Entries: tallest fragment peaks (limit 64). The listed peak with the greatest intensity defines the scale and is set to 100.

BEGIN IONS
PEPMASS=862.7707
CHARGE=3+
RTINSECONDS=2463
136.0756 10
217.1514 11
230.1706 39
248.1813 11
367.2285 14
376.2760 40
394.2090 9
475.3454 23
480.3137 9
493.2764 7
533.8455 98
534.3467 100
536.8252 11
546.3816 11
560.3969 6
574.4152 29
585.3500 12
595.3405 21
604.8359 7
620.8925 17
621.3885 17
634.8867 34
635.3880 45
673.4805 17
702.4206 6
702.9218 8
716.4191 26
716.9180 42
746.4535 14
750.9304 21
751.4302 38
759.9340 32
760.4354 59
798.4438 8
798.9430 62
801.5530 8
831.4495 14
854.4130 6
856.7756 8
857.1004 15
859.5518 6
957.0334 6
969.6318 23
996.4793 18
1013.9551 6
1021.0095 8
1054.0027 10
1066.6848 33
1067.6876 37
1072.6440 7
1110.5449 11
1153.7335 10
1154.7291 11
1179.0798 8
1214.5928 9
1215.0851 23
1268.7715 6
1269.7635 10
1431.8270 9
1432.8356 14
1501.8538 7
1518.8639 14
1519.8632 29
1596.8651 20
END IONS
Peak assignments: imm. Y 136.0756, intact tag 230.1706, b1 367.2285, y1 376.2760, b2 480.3137, y3 560.3969, b3 595.3405, y5 746.4535, precursor-H2O+++ 856.7756, precursor-NH3+++ 857.1004, y6 859.5518, y16++ 996.4793, b16++ 1013.9551, y17++ 1054.0027, y18++ 1110.5449, b9-H2O 1214.5928
Assignment: (+229.16)-HIDC(+57.02)ASVYGNETEIGEALK(+229.16) with a sodium ion in place of a proton (+21.982 Da) (unlocalised) (low)
Observed mass: 2585.290 Da

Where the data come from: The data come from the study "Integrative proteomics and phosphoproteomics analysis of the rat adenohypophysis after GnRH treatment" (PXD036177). Species sampled: Rattus norvegicus. Experimental condition: material: adenohypophysis; multiplexed conditions: negative control and GnRH (gonadorelin) treated. The digestion used trypsin. The peptide ions were fragmented by HCD; the mass spectrometer was Q Exactive HF.